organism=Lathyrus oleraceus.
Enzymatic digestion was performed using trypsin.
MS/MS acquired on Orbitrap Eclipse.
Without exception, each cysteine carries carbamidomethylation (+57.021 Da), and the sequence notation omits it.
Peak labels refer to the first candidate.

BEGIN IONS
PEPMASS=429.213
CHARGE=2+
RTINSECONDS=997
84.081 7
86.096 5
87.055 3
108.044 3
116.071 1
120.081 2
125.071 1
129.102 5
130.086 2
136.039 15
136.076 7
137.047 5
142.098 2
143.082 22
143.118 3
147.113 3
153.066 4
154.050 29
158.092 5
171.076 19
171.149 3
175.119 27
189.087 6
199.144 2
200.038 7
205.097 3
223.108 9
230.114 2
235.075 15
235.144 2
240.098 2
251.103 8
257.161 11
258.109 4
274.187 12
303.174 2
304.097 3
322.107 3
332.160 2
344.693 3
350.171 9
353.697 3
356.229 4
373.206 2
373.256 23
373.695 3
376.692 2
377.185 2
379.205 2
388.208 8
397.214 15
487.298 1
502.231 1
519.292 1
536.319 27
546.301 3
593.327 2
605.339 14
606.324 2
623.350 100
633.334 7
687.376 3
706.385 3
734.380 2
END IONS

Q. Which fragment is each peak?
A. 175.12 (y1) | 274.19 (y2) | 373.26 (y3) | 536.32 (y4) | 623.35 (y5) | 235.08 (b2) | 322.11 (b3) | 158.09 (y1-NH3) | 257.16 (y2-NH3) | 356.23 (y3-NH3) | 519.29 (y4-NH3) | 605.34 (y5-H2O) | 606.32 (y5-NH3) | 303.17 (y5-H2O^2) | 706.39 (y6-CH4SO) | 376.69 (y6-H2O^2) | 377.19 (y6-NH3^2) | 171.08 (b2-CH4SO) | 258.11 (b3-CH4SO) | 304.10 (b3-H2O) | 397.21 (precursor-CH4SO^2) | 171.15 (internal VV-CO) | 199.14 (internal VV) | 223.11 (internal SY-CO) | 251.10 (internal SY) | 332.16 (internal SYV-H2O) | 350.17 (internal SYV) | 136.08 (imm(Y))

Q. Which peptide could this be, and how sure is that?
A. SM[+15.9949]SYVVR 99%

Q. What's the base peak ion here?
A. At m/z 623.350 the ion is y5, which denotes the last 5 residues (SYVVR), charge 1+.

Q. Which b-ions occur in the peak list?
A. b2 and b3.